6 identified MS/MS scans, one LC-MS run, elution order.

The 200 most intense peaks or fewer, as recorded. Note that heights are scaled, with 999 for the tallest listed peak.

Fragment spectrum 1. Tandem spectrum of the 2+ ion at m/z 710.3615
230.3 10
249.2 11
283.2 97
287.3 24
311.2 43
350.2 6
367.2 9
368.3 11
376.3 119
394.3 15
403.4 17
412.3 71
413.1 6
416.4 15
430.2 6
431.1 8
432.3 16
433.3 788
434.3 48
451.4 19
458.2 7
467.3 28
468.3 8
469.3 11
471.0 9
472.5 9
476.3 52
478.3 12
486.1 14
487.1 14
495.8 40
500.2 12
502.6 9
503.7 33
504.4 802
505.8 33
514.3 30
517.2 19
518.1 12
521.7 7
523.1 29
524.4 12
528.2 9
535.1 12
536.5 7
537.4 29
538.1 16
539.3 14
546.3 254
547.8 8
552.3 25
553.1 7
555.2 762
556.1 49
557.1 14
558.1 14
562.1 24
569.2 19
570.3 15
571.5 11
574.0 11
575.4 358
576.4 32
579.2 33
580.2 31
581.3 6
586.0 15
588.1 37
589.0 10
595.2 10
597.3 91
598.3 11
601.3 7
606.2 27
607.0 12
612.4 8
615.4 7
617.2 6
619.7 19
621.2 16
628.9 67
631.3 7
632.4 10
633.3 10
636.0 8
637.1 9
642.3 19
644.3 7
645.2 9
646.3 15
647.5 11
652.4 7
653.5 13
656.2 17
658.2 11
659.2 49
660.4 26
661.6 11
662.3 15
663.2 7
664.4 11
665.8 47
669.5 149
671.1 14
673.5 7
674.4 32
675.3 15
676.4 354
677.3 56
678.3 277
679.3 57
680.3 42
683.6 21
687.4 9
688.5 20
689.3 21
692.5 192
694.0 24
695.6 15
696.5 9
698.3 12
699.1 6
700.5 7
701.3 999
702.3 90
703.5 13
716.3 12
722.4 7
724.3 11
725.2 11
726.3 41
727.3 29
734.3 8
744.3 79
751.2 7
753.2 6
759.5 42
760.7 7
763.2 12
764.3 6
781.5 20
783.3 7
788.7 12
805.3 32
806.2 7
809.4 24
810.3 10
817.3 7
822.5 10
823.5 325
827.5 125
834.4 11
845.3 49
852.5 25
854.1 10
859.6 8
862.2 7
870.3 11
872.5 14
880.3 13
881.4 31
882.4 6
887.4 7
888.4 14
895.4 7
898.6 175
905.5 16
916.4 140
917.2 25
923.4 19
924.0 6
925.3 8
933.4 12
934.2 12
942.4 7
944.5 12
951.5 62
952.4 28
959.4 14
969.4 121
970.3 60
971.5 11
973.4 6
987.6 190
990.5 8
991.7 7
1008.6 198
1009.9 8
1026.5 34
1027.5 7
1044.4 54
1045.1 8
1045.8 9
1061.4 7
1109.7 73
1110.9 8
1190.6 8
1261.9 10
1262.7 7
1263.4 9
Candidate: YFTGQM(+15.99)TAAGK(+229.16)
Certainty: 99%
Theoretical neutral mass: 1418.7067 Da
Bonds covered: 10 of 10
Stretches of unproven order: none
Marked peaks:
283.2,a2
311.2,b2
376.3,y1
433.3,y2
434.3,y2 M+1
476.3,y7^2
504.4,y3
546.3,y9-H2O^2
555.2,y9^2
575.4,y4
576.4,y4 M+1
579.2,b5-H2O
597.3,b5
598.3,b5 M+1
628.9,y10^2
676.4,y5
677.3,y5 M+1
701.3,p-H2O^2
726.3,b6-H2O
744.3,b6
823.5,y6
827.5,b7-H2O
845.3,b7
898.6,b8-H2O
916.4,b8
917.2,b8 M+1
951.5,y7
952.4,y7 M+1
969.4,b9-H2O
987.6,b9
1008.6,y8
1026.5,b10-H2O
1027.5,b10-H2O M+1
1044.4,b10
1109.7,y9
1110.9,y9 M+1

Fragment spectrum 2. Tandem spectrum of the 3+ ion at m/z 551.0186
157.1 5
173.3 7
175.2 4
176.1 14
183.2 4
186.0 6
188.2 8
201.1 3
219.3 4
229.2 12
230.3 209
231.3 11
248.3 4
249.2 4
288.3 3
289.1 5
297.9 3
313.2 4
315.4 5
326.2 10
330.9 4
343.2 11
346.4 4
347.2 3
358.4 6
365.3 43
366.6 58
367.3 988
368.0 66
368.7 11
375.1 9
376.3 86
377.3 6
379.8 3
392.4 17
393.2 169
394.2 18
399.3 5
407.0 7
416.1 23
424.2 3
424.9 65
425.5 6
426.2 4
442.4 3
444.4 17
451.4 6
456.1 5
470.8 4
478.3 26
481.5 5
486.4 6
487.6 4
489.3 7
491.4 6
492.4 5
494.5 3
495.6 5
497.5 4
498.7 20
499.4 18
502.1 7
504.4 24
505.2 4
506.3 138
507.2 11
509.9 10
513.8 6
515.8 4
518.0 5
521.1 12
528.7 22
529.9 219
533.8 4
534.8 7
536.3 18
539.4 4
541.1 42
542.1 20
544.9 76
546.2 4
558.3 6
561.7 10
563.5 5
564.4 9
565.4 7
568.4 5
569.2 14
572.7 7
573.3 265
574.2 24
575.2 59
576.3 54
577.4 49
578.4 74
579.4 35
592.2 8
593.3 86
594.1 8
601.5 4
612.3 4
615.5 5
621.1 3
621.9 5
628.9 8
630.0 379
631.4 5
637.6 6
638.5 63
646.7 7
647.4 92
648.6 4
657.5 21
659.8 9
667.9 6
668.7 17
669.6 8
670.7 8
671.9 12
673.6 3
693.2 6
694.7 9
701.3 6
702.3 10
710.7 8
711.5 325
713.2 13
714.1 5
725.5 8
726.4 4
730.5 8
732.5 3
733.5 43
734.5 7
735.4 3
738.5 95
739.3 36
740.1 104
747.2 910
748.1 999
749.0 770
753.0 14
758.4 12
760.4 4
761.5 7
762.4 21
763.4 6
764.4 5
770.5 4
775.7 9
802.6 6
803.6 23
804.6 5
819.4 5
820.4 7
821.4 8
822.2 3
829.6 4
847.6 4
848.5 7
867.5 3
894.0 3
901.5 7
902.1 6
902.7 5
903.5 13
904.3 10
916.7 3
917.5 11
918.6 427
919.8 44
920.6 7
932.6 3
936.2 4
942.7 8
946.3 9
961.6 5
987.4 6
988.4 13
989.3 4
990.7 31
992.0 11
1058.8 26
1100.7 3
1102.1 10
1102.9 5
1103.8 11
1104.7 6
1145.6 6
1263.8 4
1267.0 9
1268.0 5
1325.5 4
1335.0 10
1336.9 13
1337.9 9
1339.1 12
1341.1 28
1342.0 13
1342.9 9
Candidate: (+229.16)-YISPLDK(+229.16)K(+229.16)
Certainty: 99%
Theoretical neutral mass: 1650.0325 Da
Bonds covered: 6 of 7
Stretches of unproven order: P4-L5
Marked peaks:
365.3,a1
367.3,y2^2
376.3,y1
377.3,y1 M+1
393.2,b1
394.2,b1 M+1
424.9,y3^2
478.3,a2
506.3,b2
507.2,b2 M+1
529.9,y5^2
573.3,y6^2
593.3,b3
594.1,b3 M+1
630.0,y7^2
638.5,b7^2
733.5,y2
734.5,y2 M+1
803.6,b5
804.6,b5 M+1
918.6,b6
1058.8,y5

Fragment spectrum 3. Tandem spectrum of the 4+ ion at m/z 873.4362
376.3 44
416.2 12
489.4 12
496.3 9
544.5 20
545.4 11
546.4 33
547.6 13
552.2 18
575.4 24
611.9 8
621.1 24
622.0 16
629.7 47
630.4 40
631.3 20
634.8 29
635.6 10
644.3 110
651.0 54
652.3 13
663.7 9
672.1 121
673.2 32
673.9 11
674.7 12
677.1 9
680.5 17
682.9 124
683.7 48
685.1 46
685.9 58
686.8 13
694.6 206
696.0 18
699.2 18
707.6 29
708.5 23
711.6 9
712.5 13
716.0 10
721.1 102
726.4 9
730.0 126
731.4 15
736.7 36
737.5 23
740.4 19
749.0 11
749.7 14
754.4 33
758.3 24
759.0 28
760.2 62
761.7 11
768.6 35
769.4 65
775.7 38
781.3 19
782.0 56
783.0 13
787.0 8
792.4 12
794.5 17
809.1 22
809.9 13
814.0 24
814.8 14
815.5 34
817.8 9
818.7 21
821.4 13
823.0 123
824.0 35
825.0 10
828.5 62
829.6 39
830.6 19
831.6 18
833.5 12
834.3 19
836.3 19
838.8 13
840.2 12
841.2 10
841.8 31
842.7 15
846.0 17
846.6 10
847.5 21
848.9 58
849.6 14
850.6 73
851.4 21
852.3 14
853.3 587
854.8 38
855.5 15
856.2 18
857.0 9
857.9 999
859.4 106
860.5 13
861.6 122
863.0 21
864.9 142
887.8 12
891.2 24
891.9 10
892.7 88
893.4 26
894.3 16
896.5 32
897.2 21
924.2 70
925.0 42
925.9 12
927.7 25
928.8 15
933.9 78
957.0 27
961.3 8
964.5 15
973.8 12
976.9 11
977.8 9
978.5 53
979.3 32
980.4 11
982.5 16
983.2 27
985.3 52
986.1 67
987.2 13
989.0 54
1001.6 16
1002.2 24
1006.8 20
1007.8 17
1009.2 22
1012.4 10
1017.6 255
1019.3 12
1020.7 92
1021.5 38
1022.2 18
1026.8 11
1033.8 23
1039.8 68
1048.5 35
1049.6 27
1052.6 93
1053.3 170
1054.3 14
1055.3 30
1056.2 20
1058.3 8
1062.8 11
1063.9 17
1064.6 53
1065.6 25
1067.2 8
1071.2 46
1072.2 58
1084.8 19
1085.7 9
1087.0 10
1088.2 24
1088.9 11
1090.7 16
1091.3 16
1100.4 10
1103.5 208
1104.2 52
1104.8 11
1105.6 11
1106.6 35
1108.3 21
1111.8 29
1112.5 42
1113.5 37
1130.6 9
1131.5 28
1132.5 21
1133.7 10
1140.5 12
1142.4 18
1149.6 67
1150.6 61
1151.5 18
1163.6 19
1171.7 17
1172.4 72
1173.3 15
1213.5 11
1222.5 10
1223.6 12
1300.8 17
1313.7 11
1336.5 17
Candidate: (+229.16)-GEQQGEW(+3.99)THTAGEFYGDK(+229.16)DAQM(+15.99)GIK(+229.16)
Certainty: 85%
Close rivals: something unlisted - 15%
Theoretical neutral mass: 3489.7079 Da
Bonds covered: 10 of 24
Stretches of unproven order: G1-Q3, Q4-W7, A11-E13, F14-D17, K18-D19, A20-M22, G23-I24
Marked peaks:
376.3,y1
544.5,b3
546.4,y3
547.6,y3 M+1
644.3,b9^2 or a4
682.9,y8^2
694.6,b10^2
721.1,b11-H2O^2
730.0,b11^2 or y16-H2O^3
823.0,b13^2
892.7,y6
1048.5,b7
1049.6,b7 M+1
1052.6,y15^2
1103.5,y16^2
1149.6,b8
1150.6,b8 M+1

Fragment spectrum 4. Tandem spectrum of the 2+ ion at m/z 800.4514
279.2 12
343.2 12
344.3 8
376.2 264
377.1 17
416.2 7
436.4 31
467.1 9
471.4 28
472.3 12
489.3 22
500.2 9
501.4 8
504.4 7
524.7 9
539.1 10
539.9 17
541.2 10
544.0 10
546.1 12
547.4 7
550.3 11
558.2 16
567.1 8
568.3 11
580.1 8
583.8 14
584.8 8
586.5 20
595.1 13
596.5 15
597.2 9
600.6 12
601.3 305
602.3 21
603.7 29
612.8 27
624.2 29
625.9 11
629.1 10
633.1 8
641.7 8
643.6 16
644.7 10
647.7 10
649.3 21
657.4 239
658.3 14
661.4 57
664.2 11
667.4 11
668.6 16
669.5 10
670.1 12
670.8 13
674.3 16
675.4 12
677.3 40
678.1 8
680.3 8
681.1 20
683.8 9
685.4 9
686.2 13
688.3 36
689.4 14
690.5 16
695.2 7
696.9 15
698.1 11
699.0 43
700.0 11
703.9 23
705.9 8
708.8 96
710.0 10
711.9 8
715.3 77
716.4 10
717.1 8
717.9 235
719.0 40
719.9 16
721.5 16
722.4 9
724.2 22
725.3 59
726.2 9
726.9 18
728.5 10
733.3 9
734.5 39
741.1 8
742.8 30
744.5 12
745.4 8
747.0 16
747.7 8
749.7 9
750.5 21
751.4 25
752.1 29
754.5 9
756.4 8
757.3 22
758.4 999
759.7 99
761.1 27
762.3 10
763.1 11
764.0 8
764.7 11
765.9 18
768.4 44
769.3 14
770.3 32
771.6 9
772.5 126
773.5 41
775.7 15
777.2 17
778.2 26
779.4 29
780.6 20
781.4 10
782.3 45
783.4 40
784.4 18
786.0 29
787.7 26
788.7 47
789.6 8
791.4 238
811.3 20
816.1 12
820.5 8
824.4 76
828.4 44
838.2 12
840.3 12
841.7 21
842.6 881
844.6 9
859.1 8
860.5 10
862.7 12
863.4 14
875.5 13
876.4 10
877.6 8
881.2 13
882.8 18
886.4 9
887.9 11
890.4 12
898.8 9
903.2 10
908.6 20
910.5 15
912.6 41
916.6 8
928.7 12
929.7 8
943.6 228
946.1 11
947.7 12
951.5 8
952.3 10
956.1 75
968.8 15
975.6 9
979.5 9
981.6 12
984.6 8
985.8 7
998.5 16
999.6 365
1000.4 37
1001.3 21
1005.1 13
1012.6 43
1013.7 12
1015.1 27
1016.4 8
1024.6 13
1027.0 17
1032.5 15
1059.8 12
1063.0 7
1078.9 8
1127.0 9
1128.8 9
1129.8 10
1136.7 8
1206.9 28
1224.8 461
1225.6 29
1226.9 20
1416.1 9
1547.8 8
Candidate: (+229.16)-LQSVTPGSPQPLF
Certainty: 99%
Theoretical neutral mass: 1598.8871 Da
Bonds covered: 6 of 12
Stretches of unproven order: L1-Q2, S3-V4, P6-G7, P9-Q10, P11-F13
Marked peaks:
376.2,y3
377.1,y3 M+1
471.4,b2
472.3,b2 M+1
601.3,y5
602.3,y5 M+1
657.4,b4
658.3,b4 M+1
688.3,y6
689.4,y6 M+1
758.4,b5
791.4,p-H2O^2
824.4,y8-H2O
842.6,y8
912.6,b7
943.6,y9
999.6,b8
1000.4,b8 M+1
1224.8,b10
1225.6,b10 M+1

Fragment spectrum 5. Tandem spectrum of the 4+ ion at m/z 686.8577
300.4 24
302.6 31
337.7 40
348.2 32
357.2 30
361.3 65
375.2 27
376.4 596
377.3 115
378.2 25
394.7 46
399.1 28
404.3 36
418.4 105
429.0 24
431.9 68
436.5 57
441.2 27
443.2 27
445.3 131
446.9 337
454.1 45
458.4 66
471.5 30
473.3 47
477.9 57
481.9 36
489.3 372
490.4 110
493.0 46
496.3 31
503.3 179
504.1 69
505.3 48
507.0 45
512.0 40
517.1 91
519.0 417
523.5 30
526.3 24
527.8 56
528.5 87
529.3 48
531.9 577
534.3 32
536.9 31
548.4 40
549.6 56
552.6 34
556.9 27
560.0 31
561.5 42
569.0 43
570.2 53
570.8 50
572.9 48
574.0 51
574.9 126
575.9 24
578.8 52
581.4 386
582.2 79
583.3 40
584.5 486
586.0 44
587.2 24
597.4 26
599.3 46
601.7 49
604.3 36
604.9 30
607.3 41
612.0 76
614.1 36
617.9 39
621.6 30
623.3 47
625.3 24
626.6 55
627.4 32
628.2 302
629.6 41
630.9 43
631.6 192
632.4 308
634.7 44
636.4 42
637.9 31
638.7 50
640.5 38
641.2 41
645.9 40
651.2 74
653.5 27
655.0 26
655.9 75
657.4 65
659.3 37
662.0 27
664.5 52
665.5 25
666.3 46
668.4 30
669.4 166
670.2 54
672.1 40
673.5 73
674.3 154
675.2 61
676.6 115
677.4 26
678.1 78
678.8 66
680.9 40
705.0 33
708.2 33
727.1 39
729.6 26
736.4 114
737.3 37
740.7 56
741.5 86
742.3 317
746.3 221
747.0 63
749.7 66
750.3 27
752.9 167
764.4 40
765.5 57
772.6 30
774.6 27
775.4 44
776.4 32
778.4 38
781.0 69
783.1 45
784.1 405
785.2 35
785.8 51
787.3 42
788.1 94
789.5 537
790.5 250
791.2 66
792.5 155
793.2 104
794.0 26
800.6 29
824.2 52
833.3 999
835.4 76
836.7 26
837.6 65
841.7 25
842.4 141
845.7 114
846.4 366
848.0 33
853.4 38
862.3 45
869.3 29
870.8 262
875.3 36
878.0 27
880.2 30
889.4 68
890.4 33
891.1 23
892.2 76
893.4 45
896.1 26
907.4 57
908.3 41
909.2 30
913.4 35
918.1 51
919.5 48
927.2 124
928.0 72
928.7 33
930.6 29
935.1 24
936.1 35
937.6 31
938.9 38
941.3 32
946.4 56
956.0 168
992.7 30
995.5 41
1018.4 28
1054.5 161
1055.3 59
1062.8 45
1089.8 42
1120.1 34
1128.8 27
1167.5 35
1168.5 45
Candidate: (+229.16)-SGETSDTFISDLTVGLGC(+57.02)GQ(+0.98)LK(+229.16)
Certainty: 85%
Close rivals: something unlisted - 15%
Theoretical neutral mass: 2743.3992 Da
Bonds covered: 14 of 21
Stretches of unproven order: S1-E3, S5-T7, D11-L12, C18-Q20
Marked peaks:
376.4,y1
377.3,y1 M+1
418.4,y5^2
446.9,y6^2
489.3,y2
490.4,y2 M+1
503.3,b3
504.1,b3 M+1
531.9,y8^2
581.4,y9^2
584.5,b9^2
604.3,b4
676.6,b11-H2O^2
742.3,b12^2
746.3,y12^2
789.5,y13^2
792.5,b13^2
842.4,b14^2
846.4,y14^2
870.8,b15^2
907.4,b7
908.3,b7 M+1
927.2,b16^2
956.0,b17^2
1054.5,b8
1055.3,b8 M+1
1167.5,b9

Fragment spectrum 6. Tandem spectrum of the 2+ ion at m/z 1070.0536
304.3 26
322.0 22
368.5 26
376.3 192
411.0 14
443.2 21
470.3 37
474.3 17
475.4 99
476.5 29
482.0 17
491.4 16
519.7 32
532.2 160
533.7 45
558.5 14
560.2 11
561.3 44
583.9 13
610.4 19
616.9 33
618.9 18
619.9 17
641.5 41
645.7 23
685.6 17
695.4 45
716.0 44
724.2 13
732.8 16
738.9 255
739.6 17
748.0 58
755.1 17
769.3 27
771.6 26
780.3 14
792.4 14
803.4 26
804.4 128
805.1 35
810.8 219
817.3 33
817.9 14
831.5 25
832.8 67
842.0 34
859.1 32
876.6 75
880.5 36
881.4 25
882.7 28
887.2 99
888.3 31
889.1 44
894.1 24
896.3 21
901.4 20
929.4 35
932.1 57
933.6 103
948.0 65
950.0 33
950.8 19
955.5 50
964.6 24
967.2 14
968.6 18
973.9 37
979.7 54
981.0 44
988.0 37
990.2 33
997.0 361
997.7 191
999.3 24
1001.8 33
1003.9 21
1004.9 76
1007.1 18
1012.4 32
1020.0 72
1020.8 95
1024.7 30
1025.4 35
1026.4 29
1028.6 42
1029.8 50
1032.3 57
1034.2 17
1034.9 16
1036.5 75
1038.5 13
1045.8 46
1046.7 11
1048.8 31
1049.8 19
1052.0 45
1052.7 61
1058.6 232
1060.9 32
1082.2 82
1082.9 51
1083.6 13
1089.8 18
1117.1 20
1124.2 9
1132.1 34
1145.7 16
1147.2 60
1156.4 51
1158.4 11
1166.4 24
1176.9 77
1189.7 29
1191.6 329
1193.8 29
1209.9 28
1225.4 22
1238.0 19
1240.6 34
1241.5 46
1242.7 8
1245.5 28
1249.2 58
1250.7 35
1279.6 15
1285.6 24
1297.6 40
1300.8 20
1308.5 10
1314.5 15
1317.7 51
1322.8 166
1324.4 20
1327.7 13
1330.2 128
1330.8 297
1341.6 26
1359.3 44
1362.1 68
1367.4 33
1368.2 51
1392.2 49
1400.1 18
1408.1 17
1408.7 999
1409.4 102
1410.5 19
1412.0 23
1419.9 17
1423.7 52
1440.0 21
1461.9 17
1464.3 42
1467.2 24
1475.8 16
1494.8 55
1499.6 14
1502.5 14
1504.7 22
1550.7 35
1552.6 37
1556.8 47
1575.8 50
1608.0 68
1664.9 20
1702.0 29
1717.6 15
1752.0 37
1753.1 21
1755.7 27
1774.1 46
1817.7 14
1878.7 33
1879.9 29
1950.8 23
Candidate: (+229.16)-WIEC(+57.02)DYIITALGSQIGA
Certainty: 90%
Theoretical neutral mass: 2138.0921 Da
Bonds covered: 7 of 16
Stretches of unproven order: W1-D5, Y6-I8, Q14-A17
Marked peaks:
475.4,y5
476.5,y5 M+1
532.2,y6
933.6,b5
1191.6,b7-H2O
1322.8,b8
1423.7,b9
1494.8,b10
1608.0,b11
1752.0,b13
1753.1,b13 M+1

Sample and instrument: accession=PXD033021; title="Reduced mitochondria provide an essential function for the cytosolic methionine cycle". The sample material stems from Paratrimastix pyriformis. Conditions of this sample: material: cells; tmt channels: differential centrifugation subcellular fractions (LOPIT). Protease for the digest: trypsin. Fragmentation: CID; instrument: Orbitrap Fusion. Low-resolution MS/MS; allow 0.5 m/z on fragment masses.